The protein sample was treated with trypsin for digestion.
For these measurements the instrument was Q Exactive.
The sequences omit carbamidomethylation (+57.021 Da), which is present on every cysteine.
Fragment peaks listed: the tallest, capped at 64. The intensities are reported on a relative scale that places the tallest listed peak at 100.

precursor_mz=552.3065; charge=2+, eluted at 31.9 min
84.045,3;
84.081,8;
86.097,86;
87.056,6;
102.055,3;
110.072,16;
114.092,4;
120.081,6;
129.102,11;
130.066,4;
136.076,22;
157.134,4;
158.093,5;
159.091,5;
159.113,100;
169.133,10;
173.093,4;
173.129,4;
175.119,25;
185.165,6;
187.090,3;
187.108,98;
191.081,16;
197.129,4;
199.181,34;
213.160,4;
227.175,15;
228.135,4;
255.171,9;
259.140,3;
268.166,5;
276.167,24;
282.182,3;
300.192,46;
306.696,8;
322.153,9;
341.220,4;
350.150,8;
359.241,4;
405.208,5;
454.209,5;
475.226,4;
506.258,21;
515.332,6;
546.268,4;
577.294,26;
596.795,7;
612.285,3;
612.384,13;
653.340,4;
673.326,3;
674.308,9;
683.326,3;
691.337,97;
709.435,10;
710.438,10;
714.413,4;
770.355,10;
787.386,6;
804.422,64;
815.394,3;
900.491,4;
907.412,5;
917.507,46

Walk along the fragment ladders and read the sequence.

The precursor appears at m/z 552.3065 with charge 2+; its neutral mass is 1102.598 Da.

y ladder, read from the C-terminal end, beginning with water plus a proton (19.018):
y1 175.119: +156.101 = R
y2 276.167: +101.048 = T
y3 405.208: +129.041 = E
y4 506.258: +101.050 = T
y5 577.294: +71.036 = A
y6 691.337: +114.043 = N
y7 804.422: +113.085 = L/I
y8 917.507: +113.085 = L/I
Taking the last y ion from MH+ leaves 186.10 = tentatively W, or S + V, order unknown

Beginning at a proton (1.007), read the b ions from the N-terminus:
b2 187.108: +186.101 = tentatively S + V, order unknown
b3 300.192: +113.084 = L/I

So far the sequence reads (186.101 Da)LLNATETR, with masses in place of the unread parts. L = Leu or Ile.

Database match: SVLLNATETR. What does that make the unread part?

Gap 186.101 -> SV (186.100)
The peptide's calculated mass is 1102.598 Da.

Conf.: very high
Fragment ions: E-H2O immonium at 84.045; L/I immonium at 86.097; N immonium at 87.056; E immonium at 102.055; y1-NH3 at 158.093; a2 at 159.113; internal-AT at 173.093; y1 at 175.119; internal-VL-CO at 185.165; b2 at 187.108; internal-LL-CO at 199.181; internal-VL at 213.160; internal-LL at 227.175; internal-LN at 228.135; y2-NH3 at 259.140; y2 at 276.167; b3-H2O at 282.182; b3 at 300.192; internal-LLN at 341.220; y3 at 405.208; y4 at 506.258; y5 at 577.294; y6-H2O at 673.326; y6-NH3 at 674.308; y6 at 691.337; y7 at 804.422; y8 at 917.507